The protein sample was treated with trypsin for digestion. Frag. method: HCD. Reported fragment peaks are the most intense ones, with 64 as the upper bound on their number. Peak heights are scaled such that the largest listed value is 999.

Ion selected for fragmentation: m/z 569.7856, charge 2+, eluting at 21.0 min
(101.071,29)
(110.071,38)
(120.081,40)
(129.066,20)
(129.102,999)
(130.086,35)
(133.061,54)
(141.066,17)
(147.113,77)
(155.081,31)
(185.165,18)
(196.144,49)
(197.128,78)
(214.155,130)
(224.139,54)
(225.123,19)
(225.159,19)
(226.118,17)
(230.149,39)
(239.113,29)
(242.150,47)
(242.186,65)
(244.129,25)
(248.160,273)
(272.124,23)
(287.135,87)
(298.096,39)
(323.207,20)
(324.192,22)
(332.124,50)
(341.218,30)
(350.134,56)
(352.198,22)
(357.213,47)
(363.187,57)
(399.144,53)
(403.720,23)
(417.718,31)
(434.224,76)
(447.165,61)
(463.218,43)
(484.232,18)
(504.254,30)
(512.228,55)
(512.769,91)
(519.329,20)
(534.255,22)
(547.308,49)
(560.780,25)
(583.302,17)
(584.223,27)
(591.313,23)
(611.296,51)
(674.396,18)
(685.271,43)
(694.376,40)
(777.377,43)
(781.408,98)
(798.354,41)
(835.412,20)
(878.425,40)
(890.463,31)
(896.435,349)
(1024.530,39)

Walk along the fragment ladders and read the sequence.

Precursor record: m/z 569.7856 | charge 2+ | neutral mass 1137.557 Da.

The y ions, taken from the C-terminus, build up from water plus a proton (19.018):
y1 133.061: +114.043 = N
y3 287.135: +154.074 = tentatively G + P, order unknown
y4 447.165: +160.030 = C(+57.02)
y5 584.223: +137.058 = H
y6 685.271: +101.048 = T
y7 798.354: +113.083 = L/I
Remaining mass between the last y ion and MH+: 340.21 = a gap of unknown composition

Starting from a proton (1.007), the b series reads from the N-terminus:
b2 242.150: +241.143 = tentatively L/I + Q, order unknown
b3 341.218: +99.068 = V

Putting the steps together: [gap 241.143]VLTHC[Carbamidomethyl][gap 154.074]N. This is not a full sequence. Leu and Ile weigh the same, so both are written L.

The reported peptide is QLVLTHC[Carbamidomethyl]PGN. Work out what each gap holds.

The gap of 241.143 is QL, calculated 241.143.
The gap of 154.074 is PG, calculated 154.074.
The whole peptide comes to 1137.560 Da, against 1137.557 measured.

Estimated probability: 0.99
Fragment assignments: 101.07 a1+, 110.07 H immonium, 133.06 y1+, 214.16 a2+, 224.14 b2-H2O+, 225.12 b2-NH3+, 242.15 b2+, 287.14 y3+, 323.21 b3-H2O+, 324.19 b3-NH3+, 341.22 b3+, 417.72 b7-H2O++, 447.17 y4+, 560.78 precursor-H2O++, 584.22 y5+, 674.40 b6-H2O+, 685.27 y6+, 798.35 y7+, 835.41 b7-NH3+